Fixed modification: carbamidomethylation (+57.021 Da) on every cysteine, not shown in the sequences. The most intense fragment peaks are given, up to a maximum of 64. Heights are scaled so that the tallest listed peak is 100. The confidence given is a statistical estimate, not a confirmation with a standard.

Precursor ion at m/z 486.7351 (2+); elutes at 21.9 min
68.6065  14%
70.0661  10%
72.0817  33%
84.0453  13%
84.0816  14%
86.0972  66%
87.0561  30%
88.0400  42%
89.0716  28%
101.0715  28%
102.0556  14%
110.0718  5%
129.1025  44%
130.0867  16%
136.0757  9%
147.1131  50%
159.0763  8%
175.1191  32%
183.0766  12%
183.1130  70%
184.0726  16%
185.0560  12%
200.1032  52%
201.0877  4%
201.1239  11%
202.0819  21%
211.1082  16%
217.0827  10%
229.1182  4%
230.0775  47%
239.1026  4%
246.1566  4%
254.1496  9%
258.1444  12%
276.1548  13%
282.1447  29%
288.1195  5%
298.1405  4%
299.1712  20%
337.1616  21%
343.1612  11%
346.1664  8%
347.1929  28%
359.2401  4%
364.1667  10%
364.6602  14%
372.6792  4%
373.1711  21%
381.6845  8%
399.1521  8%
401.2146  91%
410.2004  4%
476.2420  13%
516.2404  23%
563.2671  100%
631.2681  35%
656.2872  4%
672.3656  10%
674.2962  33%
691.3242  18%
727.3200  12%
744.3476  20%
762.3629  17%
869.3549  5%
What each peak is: 147.1131 -> y1+ +K, 276.1548 -> y2+ +E, 347.1929 -> y3+ +A, 563.2671 -> y5+ +SE, 691.3242 -> y6+ +Q, 346.1664 -> y6++, 762.3629 -> y7+ +A, 381.6845 -> y7++, 211.1082 -> b2+ +[Gln->pyro-Glu]-QV, 282.1447 -> b3+ +A, 410.2004 -> b4+ +Q, 129.1025 -> y1-H2O+, 130.0867 -> y1-NH3+, 258.1444 -> y2-H2O+, 674.2962 -> y6-NH3+, 337.1616 -> y6-H2O++, 744.3476 -> y7-H2O+, 372.6792 -> y7-H2O++, 373.1711 -> y7-NH3++, 84.0453 -> a1+, 183.1130 -> a2+, 254.1496 -> a3+, 183.0766 -> internal-EA-H2O, 200.1032 -> internal-AQ, 201.0877 -> internal-EA, 217.0827 -> internal-SE, 288.1195 -> internal-SEA, 299.1712 -> internal-VAQ, 72.0817 -> imm. V, 84.0816 -> imm. K-NH3, 101.0715 -> imm. Q, 102.0556 -> imm. E
Interpretation: [Gln->pyro-Glu]-QVAQSEAEK
Confidence: 99%
PTMs: cyclisation to pyroglutamate on the N-terminus; Elemental formula: C40H65N11O17; Calculated mass: 971.4560 Da; Error: -0.4 ppm; Share of listed intensity explained: 55%; Cleavages seen: 6 of 8; Organism: Homo sapiens; Neutral mass: 971.456 Da; Order not shown by the fragments: Q1-V2, S5-E6

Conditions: Sample origin: Homo sapiens. Conditions of this sample: material: erythroid cells differentiated from umbilical cord blood; fraction: SCX fraction 1; method: label-free, Q Exactive. Proteins were cut into peptides with trypsin. Fragmentation: HCD.